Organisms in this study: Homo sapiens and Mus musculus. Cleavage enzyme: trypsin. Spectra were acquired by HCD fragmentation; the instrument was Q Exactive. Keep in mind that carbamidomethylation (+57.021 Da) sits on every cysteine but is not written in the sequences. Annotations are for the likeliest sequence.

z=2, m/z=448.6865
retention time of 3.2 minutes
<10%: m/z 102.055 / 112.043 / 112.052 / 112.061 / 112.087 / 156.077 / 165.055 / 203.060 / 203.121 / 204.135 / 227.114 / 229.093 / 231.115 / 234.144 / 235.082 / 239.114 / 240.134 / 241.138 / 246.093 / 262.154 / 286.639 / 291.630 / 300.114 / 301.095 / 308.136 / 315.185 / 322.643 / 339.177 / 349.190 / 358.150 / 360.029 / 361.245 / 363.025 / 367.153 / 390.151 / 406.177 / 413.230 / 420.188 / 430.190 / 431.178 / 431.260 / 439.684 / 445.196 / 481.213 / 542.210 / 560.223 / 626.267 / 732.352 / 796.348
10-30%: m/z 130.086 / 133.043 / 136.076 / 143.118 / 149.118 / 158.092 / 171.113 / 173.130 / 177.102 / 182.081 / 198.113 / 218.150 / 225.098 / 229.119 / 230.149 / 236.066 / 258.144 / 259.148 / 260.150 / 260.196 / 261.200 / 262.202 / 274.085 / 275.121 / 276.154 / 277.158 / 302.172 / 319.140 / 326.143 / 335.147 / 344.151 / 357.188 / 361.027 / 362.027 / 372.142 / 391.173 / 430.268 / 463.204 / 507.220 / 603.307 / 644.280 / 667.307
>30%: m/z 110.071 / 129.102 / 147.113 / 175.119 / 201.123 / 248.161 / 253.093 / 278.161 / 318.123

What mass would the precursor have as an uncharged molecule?
First m/z − 1.00728, then × 2: 895.358 Da.

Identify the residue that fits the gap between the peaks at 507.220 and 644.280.
gap=137.060; residue=histidine (H); residue mass=137.059

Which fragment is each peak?
y1 at 182.081, y2 at 319.140, y3 at 420.188, y4 at 507.220, y5 at 644.280, y5++ at 322.643, y6++ at 391.173, b2 at 253.093, b3 at 390.151, b6++ at 358.150, y5-H2O at 626.267, b2-H2O at 235.082, b3-H2O at 372.142, b5-H2O at 560.223, a2 at 225.098, prec-H2O++ at 439.684, imm H at 110.071, imm Y at 136.076

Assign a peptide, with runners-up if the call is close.
DHHSTHY (confidence 99%)

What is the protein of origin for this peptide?
Secretogranin-1 (CHGB, P05060, Homo sapiens), residues 326 to 332.